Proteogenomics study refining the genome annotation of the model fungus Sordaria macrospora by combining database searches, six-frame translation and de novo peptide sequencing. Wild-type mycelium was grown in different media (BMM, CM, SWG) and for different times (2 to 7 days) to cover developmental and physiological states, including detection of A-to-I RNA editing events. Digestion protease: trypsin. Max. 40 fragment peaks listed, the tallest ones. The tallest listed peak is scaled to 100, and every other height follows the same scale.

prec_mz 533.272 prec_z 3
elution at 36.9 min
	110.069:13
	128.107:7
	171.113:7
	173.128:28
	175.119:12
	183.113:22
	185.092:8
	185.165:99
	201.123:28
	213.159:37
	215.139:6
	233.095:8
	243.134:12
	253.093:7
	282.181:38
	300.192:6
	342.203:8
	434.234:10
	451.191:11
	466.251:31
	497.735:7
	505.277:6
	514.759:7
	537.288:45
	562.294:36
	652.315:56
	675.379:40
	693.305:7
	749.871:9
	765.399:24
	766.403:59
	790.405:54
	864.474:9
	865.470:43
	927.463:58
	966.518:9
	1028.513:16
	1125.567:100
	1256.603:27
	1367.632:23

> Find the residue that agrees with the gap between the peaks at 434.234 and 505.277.
The match is alanine (A): gap 71.043, residue mass 71.037.

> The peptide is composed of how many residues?
Residue count: 15.

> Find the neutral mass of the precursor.
1596.794 Da, which is the difference m/z − 1.00728 multiplied by 3.

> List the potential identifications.
VLEMPTHDLGASATR
Probability correct: 99%

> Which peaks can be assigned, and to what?
mz,ion
175.119,y1 +R
434.234,y4 +SAT
505.277,y5 +A
562.294,y6 +G
675.379,y7 +L
790.405,y8 +D
927.463,y9 +H
1028.513,y10 +T
514.759,y10(2+)
1125.567,y11 +P
1256.603,y12 +M
749.871,y14(2+) +LE
213.159,b2 +VL
342.203,b3 +E
1367.632,y13-H2O
185.165,a2
171.113,internal LG
215.139,internal LE-CO
243.134,internal LE
253.093,internal HD
451.191,internal PTHD
110.069,H immonium

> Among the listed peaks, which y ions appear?
y1, y4, y5, y6, y7, y8, y9, y10, y11, y12 and y14.